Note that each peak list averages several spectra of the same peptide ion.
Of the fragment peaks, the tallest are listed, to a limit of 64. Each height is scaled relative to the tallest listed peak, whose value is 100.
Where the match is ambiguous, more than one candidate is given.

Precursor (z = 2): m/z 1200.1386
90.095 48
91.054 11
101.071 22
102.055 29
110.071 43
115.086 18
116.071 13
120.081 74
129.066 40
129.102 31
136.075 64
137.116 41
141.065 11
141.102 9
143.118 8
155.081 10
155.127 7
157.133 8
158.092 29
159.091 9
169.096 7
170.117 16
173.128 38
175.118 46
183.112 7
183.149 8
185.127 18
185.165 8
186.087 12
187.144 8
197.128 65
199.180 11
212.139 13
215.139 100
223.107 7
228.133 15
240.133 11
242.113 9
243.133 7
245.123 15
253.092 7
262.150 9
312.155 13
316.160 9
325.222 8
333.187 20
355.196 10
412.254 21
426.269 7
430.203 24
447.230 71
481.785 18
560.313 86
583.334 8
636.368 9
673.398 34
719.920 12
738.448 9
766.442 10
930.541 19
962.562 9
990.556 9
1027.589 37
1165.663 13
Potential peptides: {"NMMGTK[Label:13C(6)15N(2)]EISLMKPGSLLINASR": 0.90}
PTMs: a heavy SILAC label on K6 | Formula: C95[13C]6H179N27[15N]2O31S3 | Theoretical neutral mass: 2398.2626 Da | Matched intensity: 33% | Bond coverage: 8 of 21 | Order not fixed by the main ion series: N1-K12, G14-L16
Peaks accounted for: 175.118 y1 +R, 262.150 y2 +S, 333.187 y3 +A, 447.230 y4 +N, 560.313 y5 +I, 673.398 y6 +L, 930.541 y9 +GSL, 1027.589 y10 +P, 158.092 y1-NH3, 245.123 y2-NH3, 316.160 y3-NH3, 430.203 y4-NH3, 242.113 int. PGS, 355.196 int. PGSL, 412.254 int. LINA, 102.055 imm(E)

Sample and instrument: In terms of species, the sample is from Escherichia coli. The spectra were recorded with HCD fragmentation.